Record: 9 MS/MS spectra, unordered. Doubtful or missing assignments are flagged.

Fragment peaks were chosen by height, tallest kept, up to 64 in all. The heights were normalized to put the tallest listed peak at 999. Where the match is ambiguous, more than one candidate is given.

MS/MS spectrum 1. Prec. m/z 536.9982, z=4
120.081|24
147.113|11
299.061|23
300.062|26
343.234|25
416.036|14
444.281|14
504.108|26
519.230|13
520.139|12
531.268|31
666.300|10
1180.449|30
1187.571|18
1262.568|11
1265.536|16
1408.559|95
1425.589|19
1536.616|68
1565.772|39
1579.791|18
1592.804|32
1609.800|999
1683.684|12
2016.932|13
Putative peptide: EGAAHAFAQYNLDQFTPVK with a calcium ion in place of two protons (+37.947 Da) (unlocalised)
Estimated confidence: 40%
Annotation: {"b13-H2O": 1408.559, "b14-H2O": 1536.616, "y3": 343.234, "immonium F": 120.081, "y4": 444.281, "b6-H2O": 519.230, "b15-H2O": 1683.684, "y1": 147.113, "y10": 1262.568, "b7-H2O": 666.300}

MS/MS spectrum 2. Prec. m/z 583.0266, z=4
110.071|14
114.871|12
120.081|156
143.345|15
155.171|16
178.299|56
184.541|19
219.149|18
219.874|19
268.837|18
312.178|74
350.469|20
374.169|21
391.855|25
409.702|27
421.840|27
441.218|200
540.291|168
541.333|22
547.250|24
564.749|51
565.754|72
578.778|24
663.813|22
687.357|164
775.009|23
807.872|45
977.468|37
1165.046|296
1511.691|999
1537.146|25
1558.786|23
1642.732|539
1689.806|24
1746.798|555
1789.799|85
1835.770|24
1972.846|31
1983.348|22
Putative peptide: ISLLLDPGSFVESDMFVEHR with a calcium ion in place of two protons (+37.947 Da) (unlocalised)
Estimated confidence: 40%
Annotation: {"b14": 1511.691, "b15": 1642.732, "p²⁺": 1165.046, "y3": 441.218, "y4": 540.291, "y5": 687.357, "immonium F": 120.081, "b16": 1789.799, "y2": 312.178, "y6²⁺": 409.702, "immonium H": 110.071}

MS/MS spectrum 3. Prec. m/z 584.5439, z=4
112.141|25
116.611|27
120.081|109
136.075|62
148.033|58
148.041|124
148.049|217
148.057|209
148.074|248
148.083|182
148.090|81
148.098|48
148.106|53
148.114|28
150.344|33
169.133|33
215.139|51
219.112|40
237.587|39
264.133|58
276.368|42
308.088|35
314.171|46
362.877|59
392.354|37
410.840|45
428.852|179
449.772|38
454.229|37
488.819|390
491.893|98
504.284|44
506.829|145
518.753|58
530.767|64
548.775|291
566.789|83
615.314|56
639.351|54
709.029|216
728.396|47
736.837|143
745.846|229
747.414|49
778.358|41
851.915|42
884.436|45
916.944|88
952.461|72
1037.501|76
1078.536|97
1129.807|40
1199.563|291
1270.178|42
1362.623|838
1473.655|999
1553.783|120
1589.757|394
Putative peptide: FATLAELVQYYMEHH[+57.0215]GQLK
Estimated confidence: 55%
Lower-ranked matches: FATLAELVQYYMEHHGQLK[+57.0215] (5%)
Annotation for the leading candidate: {"y11-NH3": 1473.655, "y10": 1362.623, "y12": 1589.757, "y9": 1199.563, "y11²⁺": 745.846, "y11-H2O²⁺": 736.837, "immonium F": 120.081, "immonium Y": 136.075, "y8²⁺": 518.753, "b6-H2O": 615.314, "y5": 639.351, "internal TL": 215.139, "b7-H2O": 728.396, "internal LAE": 314.171, "b5": 504.284, "y13²⁺": 851.915, "b2": 219.112}

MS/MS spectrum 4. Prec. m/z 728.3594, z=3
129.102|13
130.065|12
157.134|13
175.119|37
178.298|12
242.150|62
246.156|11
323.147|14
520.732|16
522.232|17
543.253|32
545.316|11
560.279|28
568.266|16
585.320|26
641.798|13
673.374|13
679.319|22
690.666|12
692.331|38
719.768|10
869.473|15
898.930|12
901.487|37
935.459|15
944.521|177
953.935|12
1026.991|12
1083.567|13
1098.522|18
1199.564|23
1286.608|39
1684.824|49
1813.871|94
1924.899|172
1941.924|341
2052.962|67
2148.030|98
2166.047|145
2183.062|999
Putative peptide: LQQEFEDKLEVEQQNKR, carrying a sodium ion in place of a proton (+21.982 Da) at an undetermined site
Estimated confidence: 90%
Annotation: {"p": 2183.062, "y15": 1941.924, "y15-NH3": 1924.899, "y14": 1813.871, "y16-NH3": 2052.962, "b2": 242.150, "y13": 1684.824, "y7": 901.487, "y1": 175.119, "b8²⁺": 520.732, "b9-H2O²⁺": 568.266, "b10²⁺": 641.798, "y5": 673.374, "y16³⁺": 690.666, "y16-NH3²⁺": 1026.991, "y14-NH3²⁺": 898.930, "y4": 545.316}

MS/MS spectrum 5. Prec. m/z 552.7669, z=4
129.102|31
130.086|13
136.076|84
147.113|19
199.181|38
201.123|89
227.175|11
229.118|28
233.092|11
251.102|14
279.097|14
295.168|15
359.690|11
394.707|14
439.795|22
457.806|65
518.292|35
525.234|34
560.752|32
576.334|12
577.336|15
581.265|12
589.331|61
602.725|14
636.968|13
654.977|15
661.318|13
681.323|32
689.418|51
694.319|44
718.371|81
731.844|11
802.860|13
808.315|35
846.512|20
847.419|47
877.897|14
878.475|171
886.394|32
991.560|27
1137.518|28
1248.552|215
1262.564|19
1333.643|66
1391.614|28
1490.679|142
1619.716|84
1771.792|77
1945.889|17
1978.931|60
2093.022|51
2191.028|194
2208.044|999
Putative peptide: DLAQINDLQAQLEEANKEK and a calcium ion in place of two protons (+37.947 Da), position not fixed by the fragments
Estimated confidence: 90%
Annotation: {"p": 2208.044, "b11": 1248.552, "b13": 1490.679, "a2": 201.123, "b14": 1619.716, "y6": 718.371, "y5": 589.331, "y18": 2093.022, "y7": 847.419, "y4": 518.292, "b7": 808.315, "y1-H2O": 129.102, "b2": 229.118, "y1": 147.113, "y5²⁺": 295.168, "y1-NH3": 130.086, "y16³⁺": 636.968, "y6²⁺": 359.690}

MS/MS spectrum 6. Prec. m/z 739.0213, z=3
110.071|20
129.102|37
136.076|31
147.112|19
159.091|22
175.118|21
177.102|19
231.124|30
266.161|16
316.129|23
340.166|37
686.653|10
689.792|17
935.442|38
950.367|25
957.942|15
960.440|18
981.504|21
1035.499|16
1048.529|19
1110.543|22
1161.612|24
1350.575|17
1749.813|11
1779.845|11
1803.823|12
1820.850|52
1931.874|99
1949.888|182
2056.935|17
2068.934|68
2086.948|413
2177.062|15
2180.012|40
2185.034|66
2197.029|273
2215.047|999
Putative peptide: KHEALMSDLSAYGSSIQALR + a calcium ion in place of two protons (+37.947 Da) (site open)
Estimated confidence: 40%
Annotation: {"p": 2215.047, "y19": 2086.948, "y18": 1949.888, "y18-H2O": 1931.874, "y19-H2O": 2068.934, "y17": 1820.850, "immonium Y": 136.076, "b8": 950.367, "y1": 175.118, "immonium H": 110.071, "b2": 266.161, "y17-NH3": 1803.823, "y16": 1749.813}

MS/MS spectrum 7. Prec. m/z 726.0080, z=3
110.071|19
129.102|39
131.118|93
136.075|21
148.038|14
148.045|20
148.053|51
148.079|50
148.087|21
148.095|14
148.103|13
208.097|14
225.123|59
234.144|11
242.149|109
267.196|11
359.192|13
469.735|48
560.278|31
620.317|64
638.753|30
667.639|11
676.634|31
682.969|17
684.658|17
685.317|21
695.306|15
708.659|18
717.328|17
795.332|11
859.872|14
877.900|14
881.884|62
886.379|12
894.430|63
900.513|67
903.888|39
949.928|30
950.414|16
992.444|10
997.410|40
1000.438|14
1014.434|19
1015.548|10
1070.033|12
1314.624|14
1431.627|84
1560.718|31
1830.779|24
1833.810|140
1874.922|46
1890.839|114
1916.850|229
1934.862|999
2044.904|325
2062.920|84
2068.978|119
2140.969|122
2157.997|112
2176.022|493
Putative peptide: LQTASDESYKDPTNIQLSK, carrying a calcium ion in place of two protons (+37.947 Da) at an undetermined site
Estimated confidence: 40%
Annotation: {"y17": 1934.862, "y18-H2O": 2044.904, "y17-H2O": 1916.850, "y16": 1833.810, "b2": 242.149, "y18": 2062.920, "y8": 900.513, "y15²⁺": 881.884, "b2-NH3": 225.123, "y1-H2O": 129.102, "y13": 1560.718, "b11²⁺": 638.753, "immonium Y": 136.075, "y2": 234.144, "y9": 1015.548}

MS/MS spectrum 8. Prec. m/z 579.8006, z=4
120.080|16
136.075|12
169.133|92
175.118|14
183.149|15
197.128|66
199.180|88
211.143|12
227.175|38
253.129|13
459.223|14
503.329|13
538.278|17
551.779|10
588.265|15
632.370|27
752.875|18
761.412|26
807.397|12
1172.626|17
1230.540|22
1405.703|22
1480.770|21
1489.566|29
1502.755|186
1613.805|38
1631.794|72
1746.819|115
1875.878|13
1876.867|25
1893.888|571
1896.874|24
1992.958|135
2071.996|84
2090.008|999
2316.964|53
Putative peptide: unassigned

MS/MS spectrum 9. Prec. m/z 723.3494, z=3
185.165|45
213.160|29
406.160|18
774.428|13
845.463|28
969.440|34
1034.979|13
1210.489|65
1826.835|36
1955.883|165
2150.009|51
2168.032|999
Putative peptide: VIESTQDLGNDLAGVMALQR, carrying a calcium ion in place of two protons (+37.947 Da) at an undetermined site
Estimated confidence: 40%
Annotation: {"p": 2168.032, "y18": 1955.883, "b11": 1210.489, "a2": 185.165, "y17": 1826.835, "y18-H2O²⁺": 969.440, "b2": 213.160, "y8": 845.463, "y19²⁺": 1034.979, "y7": 774.428}

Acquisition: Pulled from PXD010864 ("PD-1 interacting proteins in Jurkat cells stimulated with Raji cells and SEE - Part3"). Species sampled: Homo sapiens. Digestion: trypsin. Instrument: Orbitrap Fusion Lumos. Fragment peaks have been charge-reduced to 1+ wherever their charge could be determined.